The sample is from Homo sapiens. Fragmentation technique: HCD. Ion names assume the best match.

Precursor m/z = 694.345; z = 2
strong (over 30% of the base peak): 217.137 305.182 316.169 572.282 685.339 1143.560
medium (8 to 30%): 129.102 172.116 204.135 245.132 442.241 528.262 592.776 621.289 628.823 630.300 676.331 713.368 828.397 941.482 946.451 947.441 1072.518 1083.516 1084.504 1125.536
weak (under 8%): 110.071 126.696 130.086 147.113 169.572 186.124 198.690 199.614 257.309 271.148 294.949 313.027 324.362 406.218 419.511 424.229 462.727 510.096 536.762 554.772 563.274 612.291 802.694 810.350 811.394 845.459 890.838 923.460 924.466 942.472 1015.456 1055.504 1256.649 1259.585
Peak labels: 147.113 (y1 +K); 204.135 (y2 +G); 305.182 (y3 +T); 442.241 (y4 +H); 713.368 (y6 +RD); 828.397 (y7 +D); 941.482 (y8 +L); 1072.518 (y9 +M); 536.762 (y9++); 1143.560 (y10 +A); 572.282 (y10++); 1256.649 (y11 +I); 628.823 (y11++); 245.132 (b2 +MI); 316.169 (b3 +A); 946.451 (b8); 1083.516 (b9 +H); 592.776 (b10++ +T); 621.289 (b11++ +G); 129.102 (y1-H2O); 130.086 (y1-NH3); 186.124 (y2-H2O); 424.229 (y4-H2O); 923.460 (y8-H2O); 462.727 (y8-NH3++); 1055.504 (y9-NH3); 1125.536 (y10-H2O); 563.274 (y10-H2O++); 612.291 (b11-H2O++); 217.137 (a2); 685.339 (prec-H2O++); 110.071 (immonium H); 924.466 (y8-H2O 13C)
Proposed sequence: MIAMLDRDHTGK (very strong)
Molecular formula: C57H98N18O18S2
Theoretical neutral mass: 1386.6748 Da
Protein's organism: Homo sapiens
Stretches of unproven order: R7-D8